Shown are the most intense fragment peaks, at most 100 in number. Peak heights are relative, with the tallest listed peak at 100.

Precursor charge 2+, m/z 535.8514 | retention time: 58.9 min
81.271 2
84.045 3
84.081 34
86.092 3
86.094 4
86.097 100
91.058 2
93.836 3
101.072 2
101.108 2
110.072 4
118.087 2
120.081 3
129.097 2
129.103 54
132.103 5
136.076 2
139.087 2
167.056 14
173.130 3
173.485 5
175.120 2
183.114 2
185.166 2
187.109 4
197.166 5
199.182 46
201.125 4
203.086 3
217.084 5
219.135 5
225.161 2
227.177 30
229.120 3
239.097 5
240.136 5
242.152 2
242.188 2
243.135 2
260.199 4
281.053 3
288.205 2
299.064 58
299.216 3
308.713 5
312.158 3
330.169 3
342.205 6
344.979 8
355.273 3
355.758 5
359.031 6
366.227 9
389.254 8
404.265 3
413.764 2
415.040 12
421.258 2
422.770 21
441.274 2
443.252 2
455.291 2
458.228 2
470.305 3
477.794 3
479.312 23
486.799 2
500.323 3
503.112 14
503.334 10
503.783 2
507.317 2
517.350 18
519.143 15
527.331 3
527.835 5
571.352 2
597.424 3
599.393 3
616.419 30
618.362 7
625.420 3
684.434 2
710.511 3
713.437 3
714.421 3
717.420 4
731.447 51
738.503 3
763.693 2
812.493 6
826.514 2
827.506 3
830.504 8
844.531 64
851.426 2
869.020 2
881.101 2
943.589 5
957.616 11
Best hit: ILLDVKTRL (99%)
Mods: none
Error: +2.2 ppm
Share of listed intensity explained: 57%
Stretches of unproven order: none
Fragment matches: imm L/I 86.10 | y7 844.53 | y6 731.45 | a2 199.18 | imm K-17 84.08 | y5 616.42 | b2 227.18 | y8^2 479.31 | y7^2 422.77 | y4 517.35 | y8 957.62 | y6^2 366.23 | y3 389.25 | int LLD 342.21 | y5^2 308.71 | y1 132.10 | int LD-28 201.13 | int LD 229.12 | y7-17 827.51 | y4-17 500.32 | y6-17 714.42 | y5-17 599.39 | b8^2 470.31 | y6-18 713.44 | b4 455.29 | imm K 101.11 | y2 288.21 | y7-18 826.51 | int LLDV 441.27 | y7-18^2 413.76
Looks chimeric with: KLISELQKL/2 at m/z 536.34, with b2 242.19 | y2 260.20 | b3 355.27 | b5 571.35 | b6 684.43 | y6 717.42 | b7 812.49 | y7 830.50 | y8 943.59

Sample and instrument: The origin of the sample is Homo sapiens. Recorded for this sample: run type: fraction series; strain: SK-N-MC expressing HLA-A*02:01; material: cells; health: Ewing sarcoma; treatment: interferon gamma; dose: 100 IU/mL; time: 24 h; extract: HLA class I peptides (bb7.2 immunoprecipitation); fraction: 3. Enzyme: none (no digestion step). Fragmentation: HCD; instrument: Orbitrap Fusion.